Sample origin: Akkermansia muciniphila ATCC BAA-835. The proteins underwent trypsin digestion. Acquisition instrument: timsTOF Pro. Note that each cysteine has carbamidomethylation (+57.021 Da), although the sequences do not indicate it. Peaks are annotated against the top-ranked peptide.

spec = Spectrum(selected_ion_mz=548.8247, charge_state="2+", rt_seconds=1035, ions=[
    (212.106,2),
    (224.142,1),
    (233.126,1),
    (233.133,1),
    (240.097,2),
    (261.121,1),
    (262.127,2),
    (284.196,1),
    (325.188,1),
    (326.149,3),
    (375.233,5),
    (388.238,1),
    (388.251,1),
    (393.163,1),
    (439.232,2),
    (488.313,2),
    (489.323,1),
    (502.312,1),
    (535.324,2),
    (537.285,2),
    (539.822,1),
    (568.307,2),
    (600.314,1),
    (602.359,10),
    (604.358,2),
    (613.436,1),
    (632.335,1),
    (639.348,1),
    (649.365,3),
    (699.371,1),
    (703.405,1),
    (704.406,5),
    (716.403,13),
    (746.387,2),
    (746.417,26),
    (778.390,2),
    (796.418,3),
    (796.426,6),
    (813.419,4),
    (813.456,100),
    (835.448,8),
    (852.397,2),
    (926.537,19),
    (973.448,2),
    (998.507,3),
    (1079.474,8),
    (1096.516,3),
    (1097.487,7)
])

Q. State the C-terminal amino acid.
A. Arginine, written R.

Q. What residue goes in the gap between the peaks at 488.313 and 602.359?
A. The distance between the peaks is 114.046, which fits the residue mass of asparagine (N), 114.043.

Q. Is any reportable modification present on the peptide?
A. No modification to report.

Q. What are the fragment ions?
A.
y3	375.23
y4	488.31
y5	602.36
y6	716.40
y7	813.46
y8	926.54
b3	284.20
y6-NH3	699.37
y7-NH3	796.43
b7-H2O	704.41
parent-H2O++	539.82
internal LPN	325.19

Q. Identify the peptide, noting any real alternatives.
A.
1. GILPNNIVTR (prob. 0.99)

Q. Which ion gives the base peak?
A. At m/z 813.456 the ion is y7, which denotes the last 7 residues (PNNIVTR), charge 1+.

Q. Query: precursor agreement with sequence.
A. The calculated m/z is 548.8273, so the error is -4.7 ppm.